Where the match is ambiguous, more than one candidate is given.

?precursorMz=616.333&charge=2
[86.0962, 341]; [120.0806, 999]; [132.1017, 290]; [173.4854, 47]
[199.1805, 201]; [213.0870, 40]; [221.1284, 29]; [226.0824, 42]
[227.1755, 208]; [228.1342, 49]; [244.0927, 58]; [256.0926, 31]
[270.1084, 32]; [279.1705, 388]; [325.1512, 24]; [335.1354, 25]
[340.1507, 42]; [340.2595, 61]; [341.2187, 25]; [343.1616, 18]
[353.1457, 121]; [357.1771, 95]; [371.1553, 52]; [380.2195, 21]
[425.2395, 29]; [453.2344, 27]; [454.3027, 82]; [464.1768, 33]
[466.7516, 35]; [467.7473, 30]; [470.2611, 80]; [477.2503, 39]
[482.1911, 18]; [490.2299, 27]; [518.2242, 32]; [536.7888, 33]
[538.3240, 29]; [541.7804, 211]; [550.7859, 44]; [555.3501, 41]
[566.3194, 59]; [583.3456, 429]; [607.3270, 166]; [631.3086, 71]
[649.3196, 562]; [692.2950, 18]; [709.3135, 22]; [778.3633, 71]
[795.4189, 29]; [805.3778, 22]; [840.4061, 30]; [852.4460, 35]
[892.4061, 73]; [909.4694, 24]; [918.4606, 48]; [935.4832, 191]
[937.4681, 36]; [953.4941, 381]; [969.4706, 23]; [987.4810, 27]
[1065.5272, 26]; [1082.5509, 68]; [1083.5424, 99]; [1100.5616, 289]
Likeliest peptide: LLLNEPDGTFL
Chance of being right: 99%
Also possible: -
Modified residues: none
Chemical formula: C57H90N12O18
Calculated monoisotopic mass: 1230.6496 Da
Explained intensity: 83%
Bonds covered: 8 of 10
From protein: Signal transducer and activator of transcription 6 (STAT6, P42226)
Precursor neutral mass: 1230.651 Da
Order taken from the database: P6-D7
Assignments:
* 132.1017 = y1
* 279.1705 = y2
* 380.2195 = y3
* 649.3196 = y6
* 778.3633 = y7
* 892.4061 = y8
* 227.1755 = b2
* 340.2595 = b3
* 454.3027 = b4
* 583.3456 = b5
* 795.4189 = b7
* 852.4460 = b8
* 953.4941 = b9
* 1100.5616 = b10
* 631.3086 = y6-H2O
* 987.4810 = y9-H2O
* 566.3194 = b5-NH3
* 935.4832 = b9-H2O
* 1082.5509 = b10-H2O
* 1083.5424 = b10-NH3
* 199.1805 = a2
* 555.3501 = a5
* 607.3270 = prec-H2O²⁺
* 213.0870 = internal PD
* 226.0824 = internal NE-H2O
* 228.1342 = internal LN
* 244.0927 = internal NE
* 270.1084 = internal PDG
* 341.2187 = internal LLN
* 357.1771 = internal LNE
* 371.1553 = internal PDGT
* 470.2611 = internal LLNE
* 518.2242 = internal PDGTF
* 86.0962 = L/I immonium
* 120.0806 = F immonium

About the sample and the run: Sample species: Homo sapiens. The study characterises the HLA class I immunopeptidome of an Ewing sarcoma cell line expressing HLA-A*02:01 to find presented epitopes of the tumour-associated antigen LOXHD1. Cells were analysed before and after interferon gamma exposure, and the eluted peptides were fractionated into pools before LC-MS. Sample details: run type: fraction series; strain: SK-N-MC expressing HLA-A*02:01; material: cells; health: Ewing sarcoma; treatment: interferon gamma; dose: 100 IU/mL; time: 24 h; extract: HLA class I peptides (bb7.2 immunoprecipitation); fraction: 2. Enzyme: none (no digestion step). Precursors were fragmented using HCD; instrument: Orbitrap Fusion.